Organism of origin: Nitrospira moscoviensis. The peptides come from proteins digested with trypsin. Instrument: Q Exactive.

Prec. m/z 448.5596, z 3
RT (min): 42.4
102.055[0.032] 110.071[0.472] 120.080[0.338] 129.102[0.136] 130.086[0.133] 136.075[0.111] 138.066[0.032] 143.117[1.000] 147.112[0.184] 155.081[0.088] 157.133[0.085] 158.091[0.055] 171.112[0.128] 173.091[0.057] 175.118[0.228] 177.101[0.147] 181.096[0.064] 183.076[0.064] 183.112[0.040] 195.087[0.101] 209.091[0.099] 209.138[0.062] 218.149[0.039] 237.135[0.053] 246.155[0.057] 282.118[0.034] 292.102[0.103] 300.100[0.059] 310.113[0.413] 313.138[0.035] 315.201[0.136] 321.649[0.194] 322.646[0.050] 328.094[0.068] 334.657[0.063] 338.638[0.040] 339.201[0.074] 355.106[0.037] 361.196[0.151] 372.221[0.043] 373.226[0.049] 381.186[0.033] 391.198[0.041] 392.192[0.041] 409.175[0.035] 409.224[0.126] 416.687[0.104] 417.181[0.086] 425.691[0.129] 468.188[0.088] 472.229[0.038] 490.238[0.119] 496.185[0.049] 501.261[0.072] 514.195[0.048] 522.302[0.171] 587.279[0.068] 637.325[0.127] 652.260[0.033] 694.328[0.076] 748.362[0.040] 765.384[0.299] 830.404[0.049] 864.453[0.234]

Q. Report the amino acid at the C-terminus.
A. Residue: arginine (R).

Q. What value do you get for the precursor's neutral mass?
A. Mass (neutral) 1342.657 Da, computed as (m/z − 1.00728) × 3.

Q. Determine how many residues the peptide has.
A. The peptide has 12 residues.

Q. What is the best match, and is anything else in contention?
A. GLDGHVQDLYAR - 99%

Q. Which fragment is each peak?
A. 110.071 imm(H) | 136.075 imm(Y) | 143.117 a_2 | 158.091 y_1-NH3 | 171.112 b_2 | 175.118 y_1 | 195.087 int. GH | 209.138 int. HV-CO | 237.135 int. HV | 246.155 y_2 | 310.113 int. DGH | 392.192 y_3-NH3 | 501.261 y_8++ | 522.302 y_4 | 587.279 y_10++ | 637.325 y_5 | 748.362 y_6-NH3 | 765.384 y_6 | 864.453 y_7